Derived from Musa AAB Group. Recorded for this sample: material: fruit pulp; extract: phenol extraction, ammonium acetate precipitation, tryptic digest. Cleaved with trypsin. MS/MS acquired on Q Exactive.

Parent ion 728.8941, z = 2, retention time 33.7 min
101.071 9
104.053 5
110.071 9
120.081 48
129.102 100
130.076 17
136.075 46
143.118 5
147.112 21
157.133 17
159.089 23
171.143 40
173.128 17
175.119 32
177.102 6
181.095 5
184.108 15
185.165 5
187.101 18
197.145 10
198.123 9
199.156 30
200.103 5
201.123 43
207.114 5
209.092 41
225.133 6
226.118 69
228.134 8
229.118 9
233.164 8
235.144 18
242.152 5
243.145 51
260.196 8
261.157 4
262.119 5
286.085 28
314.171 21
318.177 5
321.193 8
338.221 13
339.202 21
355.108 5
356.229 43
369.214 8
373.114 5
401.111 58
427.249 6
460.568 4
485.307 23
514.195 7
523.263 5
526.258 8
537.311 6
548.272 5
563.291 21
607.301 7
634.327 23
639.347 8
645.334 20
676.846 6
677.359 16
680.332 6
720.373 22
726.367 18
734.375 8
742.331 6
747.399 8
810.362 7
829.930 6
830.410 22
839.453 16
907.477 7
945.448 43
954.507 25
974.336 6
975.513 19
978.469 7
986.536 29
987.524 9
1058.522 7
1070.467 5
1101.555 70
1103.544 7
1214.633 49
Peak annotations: 175.119 (y1 +R), 526.258 (y4 +SYT), 639.347 (y5 +L), 726.367 (y6 +S), 839.453 (y7 +L), 986.536 (y8 +F), 1101.555 (y9 +D), 1214.633 (y10 +I), 243.145 (b2 +NK), 356.229 (b3 +I), 225.133 (b2-H2O), 226.118 (b2-NH3), 338.221 (b3-H2O), 339.202 (b3-NH3), 720.373 (prec-NH3^2+), 120.081 (immonium F), 136.075 (immonium Y)
Possible sequences: {"NKIDFLSLSYTR": 0.99}
Modified residues: none
Theoretical neutral mass: 1455.7722 Da
Share of listed intensity explained: 35%
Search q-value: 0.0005
Order not fixed by the main ion series: N1-K2, S9-T11